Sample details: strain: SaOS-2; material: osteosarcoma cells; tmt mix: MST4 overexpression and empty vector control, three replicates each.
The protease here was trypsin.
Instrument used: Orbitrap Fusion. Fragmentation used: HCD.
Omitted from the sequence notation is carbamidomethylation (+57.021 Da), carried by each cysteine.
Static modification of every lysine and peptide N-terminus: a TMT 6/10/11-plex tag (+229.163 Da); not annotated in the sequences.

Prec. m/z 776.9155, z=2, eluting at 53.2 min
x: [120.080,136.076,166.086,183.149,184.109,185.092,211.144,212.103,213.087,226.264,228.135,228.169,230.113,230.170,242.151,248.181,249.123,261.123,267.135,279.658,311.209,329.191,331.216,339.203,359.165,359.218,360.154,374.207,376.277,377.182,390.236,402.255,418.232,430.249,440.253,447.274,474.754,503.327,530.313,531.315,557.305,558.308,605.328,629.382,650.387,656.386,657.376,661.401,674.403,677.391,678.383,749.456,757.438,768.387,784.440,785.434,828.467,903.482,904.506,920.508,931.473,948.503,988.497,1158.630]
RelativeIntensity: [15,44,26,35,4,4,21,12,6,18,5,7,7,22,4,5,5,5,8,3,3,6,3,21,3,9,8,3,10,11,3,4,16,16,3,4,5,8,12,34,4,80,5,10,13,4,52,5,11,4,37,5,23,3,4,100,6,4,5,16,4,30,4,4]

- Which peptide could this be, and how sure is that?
  EAQVQYPLQTF
Posterior probability: 99%

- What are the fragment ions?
  imm F 120.080
imm Y 136.076
y1 166.086
int PL-CO 183.149
int PL 211.144
int QT-H2O 212.103
int QV 228.135
int QT 230.113
tag ion 230.170
int LQ 242.151
y2-H2O 249.123
int YP 261.123
y2 267.135
a1 331.216
int PLQ 339.203
int YPL 374.207
y3-H2O 377.182
a2 402.255
b2 430.249
int PLQT 440.253
a3 530.313
b3 558.308
y5 605.328
a4 629.382
b4 657.376
a5 757.438
y6 768.387
b5 785.434
a6 920.508
b6-NH3 931.473
b6 948.503
b8 1158.630

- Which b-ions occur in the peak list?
  b2, b3, b4, b5, b6 and b8.

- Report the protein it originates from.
  Asparagine synthetase [glutamine-hydrolyzing] (ASNS, P08243), residues 276 to 286.

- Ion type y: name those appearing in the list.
  y1, y2, y5 and y6.

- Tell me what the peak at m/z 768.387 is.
  The peak at m/z 768.387 is the ion y6, which here means the last 6 residues (YPLQTF), charge 1+.